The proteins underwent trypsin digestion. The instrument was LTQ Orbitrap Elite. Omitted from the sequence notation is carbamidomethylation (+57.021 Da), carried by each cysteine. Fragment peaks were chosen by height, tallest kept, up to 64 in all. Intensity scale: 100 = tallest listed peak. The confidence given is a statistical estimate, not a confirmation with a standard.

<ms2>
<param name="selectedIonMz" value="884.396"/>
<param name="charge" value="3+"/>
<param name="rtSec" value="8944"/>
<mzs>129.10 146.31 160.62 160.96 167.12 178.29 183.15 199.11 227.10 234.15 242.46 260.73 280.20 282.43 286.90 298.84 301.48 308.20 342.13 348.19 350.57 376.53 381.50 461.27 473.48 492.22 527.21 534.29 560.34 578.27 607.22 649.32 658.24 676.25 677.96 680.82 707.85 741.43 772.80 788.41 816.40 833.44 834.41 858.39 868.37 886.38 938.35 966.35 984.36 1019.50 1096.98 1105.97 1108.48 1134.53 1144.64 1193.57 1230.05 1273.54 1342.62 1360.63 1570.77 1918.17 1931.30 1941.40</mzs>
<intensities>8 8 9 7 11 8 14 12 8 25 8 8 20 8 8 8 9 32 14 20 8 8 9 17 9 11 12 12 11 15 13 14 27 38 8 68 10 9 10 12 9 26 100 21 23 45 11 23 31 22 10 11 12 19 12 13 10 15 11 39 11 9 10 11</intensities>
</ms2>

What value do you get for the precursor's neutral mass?
Computed: 2650.166 Da. Method: (m/z − 1.00728) × 3.

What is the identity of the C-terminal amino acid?
Lysine, i.e. K.

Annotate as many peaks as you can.
234.15 (y2); 348.19 (y3); 461.27 (y4); 560.34 (y5); 833.44 (y8); 1019.50 (y10); 1134.53 (y11); 1360.63 (y13); 680.82 (y13²⁺); 1570.77 (y15); 834.41 (y16²⁺); 607.22 (b5); 984.36 (b8); 129.10 (y1-H2O); 1342.62 (y13-H2O); 676.25 (b6-H3PO4); 886.38 (b8-H3PO4); 966.35 (b8-H2O); 492.22 (b9-H3PO4²⁺); 1193.57 (b11-H3PO4); 1273.54 (b11-H2O); 199.11 (int(PE-CO)); 227.10 (int(PE)); 308.20 (int(PLP)); 342.13 (int(PED)); 534.29 (int(PPLPE)); 649.32 (int(PPLPED))

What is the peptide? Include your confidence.
ERS(ph)PGS(ph)PLPPLPEDGEGSEVINSK (0.99)

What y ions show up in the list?
y2, y3, y4, y5, y8, y10, y11, y13, y15 and y16.